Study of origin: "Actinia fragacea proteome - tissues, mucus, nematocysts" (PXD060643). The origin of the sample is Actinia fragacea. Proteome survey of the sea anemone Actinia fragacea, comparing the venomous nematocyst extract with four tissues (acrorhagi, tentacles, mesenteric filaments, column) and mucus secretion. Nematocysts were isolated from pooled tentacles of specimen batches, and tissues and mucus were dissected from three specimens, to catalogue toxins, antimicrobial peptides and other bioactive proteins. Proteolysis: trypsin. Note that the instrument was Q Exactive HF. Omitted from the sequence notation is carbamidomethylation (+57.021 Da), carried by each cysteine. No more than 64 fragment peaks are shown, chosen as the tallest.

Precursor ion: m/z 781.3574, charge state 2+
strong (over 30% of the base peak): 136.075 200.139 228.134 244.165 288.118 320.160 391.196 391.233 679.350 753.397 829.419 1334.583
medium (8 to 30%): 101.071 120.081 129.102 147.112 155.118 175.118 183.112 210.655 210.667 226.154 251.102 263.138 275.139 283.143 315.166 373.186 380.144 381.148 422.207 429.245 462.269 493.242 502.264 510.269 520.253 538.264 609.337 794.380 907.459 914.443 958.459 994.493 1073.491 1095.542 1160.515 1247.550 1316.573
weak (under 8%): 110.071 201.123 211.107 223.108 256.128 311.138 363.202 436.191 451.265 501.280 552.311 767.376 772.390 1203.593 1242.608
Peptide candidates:
#1 NISSSDEGGYTYLR - almost certain
Modified residues: none; Molecular formula: C66H100N18O26; Calculated mass: 1560.7056 Da; Precursor error: -3.4 ppm; Cleavages seen: 10 of 13; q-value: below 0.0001; Neutral mass: 1560.700 Da; Order taken from the database: N1-I2, G9-Y10, Y12-L13
Labelled peaks: 200.139 = a2 | 1334.583 = y12 | 136.075 = imm Y | 228.134 = b2 | 829.419 = y7 | 1247.550 = y11 | 958.459 = y8 | 175.118 = y1 | 1160.515 = y10 | 1073.491 = y9 | 1316.573 = y12-H2O | 315.166 = b3 | 211.107 = b2-NH3 | 552.311 = y4 | 772.390 = y6 | 451.265 = y3